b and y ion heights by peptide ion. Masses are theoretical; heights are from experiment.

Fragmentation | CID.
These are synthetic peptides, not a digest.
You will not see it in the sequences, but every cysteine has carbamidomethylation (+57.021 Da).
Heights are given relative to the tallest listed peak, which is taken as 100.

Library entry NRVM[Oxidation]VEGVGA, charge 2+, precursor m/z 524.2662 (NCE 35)
147.0764:1 [y2] 246.1448:1 [y3] 271.1513:2 [b2] 303.1663:4 [y4] 308.6654:1 [b5²⁺]
370.2197:2 [b3] 373.1867:1 [b6²⁺] 401.6974:5 [b7²⁺] 432.2089:6 [y5] 451.2317:100 [b8²⁺]
479.7424:57 [b9²⁺] 517.2551:4 [b4] 531.2773:1 [y6] 616.3235:8 [b5] 678.3127:1 [y7]
745.3661:10 [b6] 777.3811:3 [y8] 802.3876:9 [b7] 901.4560:34 [b8] 933.4822:1 [y9]
958.4775:1 [b9]

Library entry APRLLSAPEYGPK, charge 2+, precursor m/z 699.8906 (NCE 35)
244.1656:10 [y2] 301.1870:19 [y3] 325.1983:6 [b3] 355.2214:1 [b7²⁺] 381.1951:1 [y7²⁺]
403.7478:3 [b8²⁺] 438.2823:3 [b4] 464.2504:79 [y4] 468.2691:1 [b9²⁺] 481.2531:1 [y9²⁺]
549.8007:2 [b10²⁺] 551.3664:10 [b5] 578.3115:2 [b11²⁺] 593.2930:3 [y5] 615.8457:20 [y11²⁺]
626.8379:3 [b12²⁺] 638.3984:8 [b6] 664.3721:12 [y12²⁺] 690.3457:90 [y6] 709.4355:24 [b7]
761.3828:10 [y7] 806.4883:2 [b8] 848.4149:20 [y8] 935.5309:100 [b9] 961.4989:11 [y9]
1074.5830:18 [y10] 1098.5942:37 [b10] 1155.6157:48 [b11] 1230.6841:1 [y11] 1252.6685:1 [b12]

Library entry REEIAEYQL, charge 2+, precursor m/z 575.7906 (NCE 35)
260.1605:12 [y2] 286.1510:1 [b2] 300.1610:1 [b5²⁺] 364.6823:2 [b6²⁺] 415.1936:4 [b3]
423.2238:30 [y3] 446.2140:67 [b7²⁺] 510.2433:75 [b8²⁺] 528.2776:18 [b4] 552.2664:13 [y4]
599.3148:24 [b5] 623.3035:10 [y5] 728.3574:100 [b6] 736.3876:2 [y6] 865.4302:1 [y7]
891.4207:36 [b7] 1019.4792:16 [b8]

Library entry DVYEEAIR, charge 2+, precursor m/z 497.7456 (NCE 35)
175.1190:5 [y1] 215.1026:25 [b2] 288.2030:6 [y2] 309.1663:1 [y5²⁺] 359.2401:7 [y3]
378.1660:9 [b3] 390.6980:33 [y6²⁺] 440.2322:1 [y7²⁺] 488.2827:26 [y4] 507.2086:2 [b4]
617.3253:21 [y5] 636.2512:4 [b5] 707.2883:6 [b6] 780.3887:100 [y6] 820.3723:8 [b7]

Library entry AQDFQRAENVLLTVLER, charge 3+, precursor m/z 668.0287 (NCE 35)
200.1030:2 [b2] 209.1264:1 [y3²⁺] 304.1616:19 [y2] 309.1845:1 [y5²⁺] 315.1299:2 [b3]
365.7265:2 [y6²⁺] 373.6826:1 [b6²⁺] 409.2012:2 [b7²⁺] 417.2456:46 [y3] 422.2686:1 [y7²⁺]
462.1983:2 [b4] 471.8028:1 [y8²⁺] 473.7225:4 [b8²⁺] 516.3140:37 [y4] 528.8242:2 [y9²⁺]
530.7440:16 [b9²⁺] 580.2782:100 [b10²⁺] 590.2569:3 [b5] 593.3455:4 [y10²⁺] 617.3617:75 [y5]
636.8202:69 [b11²⁺] 693.3622:33 [b12²⁺] 706.9146:4 [y12²⁺] 730.4457:77 [y6] 743.8860:41 [b13²⁺]
746.3580:4 [b6] 770.9439:4 [y13²⁺] 793.4203:22 [b14²⁺] 817.3951:2 [b7] 843.5298:47 [y7]
844.4781:31 [y14²⁺] 849.9623:43 [b15²⁺] 901.9916:35 [y15²⁺] 914.4836:11 [b16²⁺] 942.5983:4 [y8]
946.4377:5 [b8] 1056.6411:4 [y9] 1060.4806:2 [b9] 1159.5491:4 [b10] 1185.6837:1 [y10]
1256.7208:1 [y11] 1272.6332:2 [b11] 1385.7172:1 [b12]

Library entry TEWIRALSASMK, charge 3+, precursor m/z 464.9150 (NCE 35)
147.1128:1 [y1] 183.0963:1 [y3²⁺] 231.0975:9 [b2] 262.1309:1 [y5²⁺] 278.1533:1 [y2]
318.6729:1 [y6²⁺] 343.6847:1 [b5²⁺] 354.1915:1 [y7²⁺] 365.1853:1 [y3] 379.2032:1 [b6²⁺]
417.1768:2 [b3] 432.2420:3 [y8²⁺] 435.7452:2 [b7²⁺] 436.2224:2 [y4] 479.2613:1 [b8²⁺]
488.7841:8 [y9²⁺] 523.2545:5 [y5] 530.2609:1 [b4] 558.2958:1 [b10²⁺] 581.8237:100 [y10²⁺]
623.8161:1 [b11²⁺] 636.3385:1 [y6] 646.3450:5 [y11²⁺] 686.3621:1 [b5] 707.3756:1 [y7]
757.3992:1 [b6] 870.4832:1 [b7] 976.5608:1 [y9] 1115.5844:1 [b10]

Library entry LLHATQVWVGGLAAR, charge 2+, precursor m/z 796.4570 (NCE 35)
227.1754:1 [b2] 246.1561:2 [y2] 317.1932:5 [y3] 322.1979:2 [y7²⁺] 364.2343:13 [b3]
382.2267:1 [b7²⁺] 415.2376:1 [y8²⁺] 430.2773:4 [y4] 435.2714:10 [b4] 475.2664:1 [b8²⁺]
487.2987:9 [y5] 536.3191:9 [b5] 544.3202:34 [y6] 553.3113:3 [b10²⁺] 579.3250:3 [y11²⁺]
581.8220:2 [b11²⁺] 638.3641:2 [b12²⁺] 643.3886:19 [y7] 664.3777:18 [b6] 673.8826:4 [b13²⁺]
683.3729:100 [y13²⁺] 709.4012:4 [b14²⁺] 739.9150:8 [y14²⁺] 763.4461:40 [b7] 829.4679:48 [y8]
928.5363:26 [y9] 949.5254:13 [b8] 1048.5939:21 [b9] 1056.5948:19 [y10] 1105.6152:8 [b10]
1157.6426:31 [y11] 1162.6367:3 [b11] 1228.6797:25 [y12] 1275.7208:6 [b12] 1346.7579:4 [b13]
1365.7386:2 [y13] 1417.7950:6 [b14] 1478.8226:1 [y14]

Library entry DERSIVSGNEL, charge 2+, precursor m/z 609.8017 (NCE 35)
245.0768:5 [b2] 261.1445:5 [y2] 301.1506:3 [b5²⁺] 375.1874:4 [y3] 394.2009:3 [b7²⁺]
401.1779:5 [b3] 432.2089:14 [y4] 487.7669:12 [y9²⁺] 488.2100:12 [b4] 519.2409:45 [y5]
544.2543:100 [b10²⁺] 552.2882:8 [y10²⁺] 601.2940:62 [b5] 618.3093:7 [y6] 700.3624:62 [b6]
731.3934:1 [y7] 787.3945:18 [b7] 818.4254:4 [y8] 844.4159:6 [b8] 958.4589:10 [b9]
974.5266:5 [y9] 1087.5015:4 [b10]

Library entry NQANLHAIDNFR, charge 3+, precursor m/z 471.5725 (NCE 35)
175.1190:1 [y1] 218.6188:1 [y3²⁺] 243.1088:54 [b2] 276.1323:2 [y4²⁺] 314.1459:7 [b3]
322.1874:8 [y2] 332.6743:1 [y5²⁺] 339.6695:7 [b6²⁺] 368.1928:2 [y6²⁺] 375.1881:6 [b7²⁺]
428.1888:21 [b4] 431.7301:3 [b8²⁺] 436.7223:26 [y7²⁺] 489.2436:3 [b9²⁺] 493.2643:34 [y8²⁺]
550.2858:100 [y9²⁺] 551.2573:36 [y4] 619.7993:1 [b11²⁺] 649.8336:19 [y11²⁺] 664.3413:12 [y5]
678.3318:1 [b6] 735.3784:18 [y6] 749.3689:1 [b7] 862.4530:1 [b8] 872.4373:2 [y7]
977.4799:1 [b9] 985.5214:1 [y8] 1091.5228:1 [b10]

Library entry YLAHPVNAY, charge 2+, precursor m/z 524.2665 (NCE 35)
182.0812:49 [y1] 243.1290:3 [b4²⁺] 253.1183:21 [y2] 277.1547:16 [b2] 291.6554:1 [b5²⁺]
341.1896:2 [b6²⁺] 348.1918:5 [b3] 367.1612:7 [y3] 386.1928:1 [y7²⁺] 398.2110:7 [b7²⁺]
433.7296:75 [b8²⁺] 442.7349:5 [y8²⁺] 466.2296:2 [y4] 485.2507:24 [b4] 563.2824:22 [y5]
582.3035:1 [b5] 681.3719:23 [b6] 700.3413:6 [y6] 771.3784:42 [y7] 795.4148:36 [b7]
866.4519:100 [b8] 884.4625:4 [y8]

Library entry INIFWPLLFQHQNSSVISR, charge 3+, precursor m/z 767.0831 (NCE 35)
228.1343:6 [b2] 262.1510:1 [y2] 341.2183:8 [b3] 375.2350:4 [y3] 474.3035:1 [y4]
488.2867:3 [b4] 514.2676:2 [y9²⁺] 561.3355:4 [y5] 578.2969:1 [y10²⁺] 648.3675:1 [y6]
651.8311:4 [y11²⁺] 674.3661:12 [b5] 705.3901:1 [b11²⁺] 708.3731:3 [y12²⁺] 762.4105:1 [y7]
771.4188:1 [b6] 813.4415:100 [y14²⁺] 826.4408:1 [b13²⁺] 869.9568:1 [b14²⁺] 884.5029:1 [b7]
890.4690:1 [y8] 906.4812:77 [y15²⁺] 913.4728:1 [b15²⁺] 963.0071:1 [b16²⁺] 997.5870:2 [b8]
1019.5491:1 [b17²⁺] 1027.5280:2 [y9] 1036.5575:46 [y17²⁺] 1063.0651:1 [b18²⁺] 1093.5789:6 [y18²⁺]
1144.6554:1 [b9] 1155.5865:1 [y10] 1272.7140:1 [b10] 1302.6549:1 [y11] 1415.7390:1 [y12]
1528.8230:1 [y13]

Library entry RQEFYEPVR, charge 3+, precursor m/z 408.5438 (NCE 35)
137.5973:2 [y2²⁺] 143.0871:1 [b2²⁺] 175.1190:20 [y1] 186.1237:19 [y3²⁺] 274.1874:5 [y2]
281.1426:13 [b4²⁺] 285.1670:3 [b2] 332.1767:18 [y5²⁺] 362.6743:48 [b5²⁺] 371.2401:100 [y3]
405.7109:1 [y6²⁺] 414.2096:18 [b3] 427.1956:83 [b6²⁺] 470.2322:2 [y7²⁺] 500.2827:44 [y4]
525.2562:4 [b8²⁺] 561.2780:52 [b4] 663.3461:15 [y5] 724.3413:15 [b5] 810.4145:1 [y6]
853.3839:6 [b6]

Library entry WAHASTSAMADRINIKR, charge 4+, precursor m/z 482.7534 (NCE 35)
152.1106:1 [y2²⁺] 175.1190:5 [y1] 198.0949:1 [b3²⁺] 215.1465:1 [y5³⁺] 233.6135:1 [b4²⁺]
258.1237:4 [b2] 267.1802:7 [y6³⁺] 277.1295:1 [b5²⁺] 303.2139:1 [y2] 305.5225:1 [y7³⁺]
322.2161:6 [y5²⁺] 327.6534:1 [b6²⁺] 329.2016:6 [y8³⁺] 371.1694:2 [b7²⁺] 372.8817:54 [y9³⁺]
395.1826:5 [b3] 396.5608:34 [y10³⁺] 400.2667:9 [y6²⁺] 406.6879:3 [b8²⁺] 416.2980:10 [y3]
429.1963:1 [b12³⁺] 457.7802:17 [y7²⁺] 459.2540:5 [y12³⁺] 466.2197:4 [b4] 488.2647:2 [y13³⁺]
493.2987:86 [y8²⁺] 507.7267:2 [b10²⁺] 511.9437:12 [y14³⁺] 530.3409:2 [y4] 542.6000:1 [b15³⁺]
553.2518:4 [b5] 557.6300:70 [y15³⁺] 558.8190:100 [y9²⁺] 581.3091:17 [y16³⁺] 585.2983:2 [b16³⁺]
594.3375:38 [y10²⁺] 637.8535:15 [y11²⁺] 643.2908:3 [b12²⁺] 643.4250:3 [y5] 654.2994:4 [b6]
688.3774:7 [y12²⁺] 699.8328:1 [b13²⁺] 731.8934:4 [y13²⁺] 741.3315:12 [b7] 756.8542:2 [b14²⁺]
767.4119:4 [y14²⁺] 799.5261:1 [y6] 812.3686:17 [b8] 813.3963:9 [b15²⁺] 835.9414:1 [y15²⁺]
943.4091:2 [b9] 1014.4462:1 [b10] 1129.4731:1 [b11]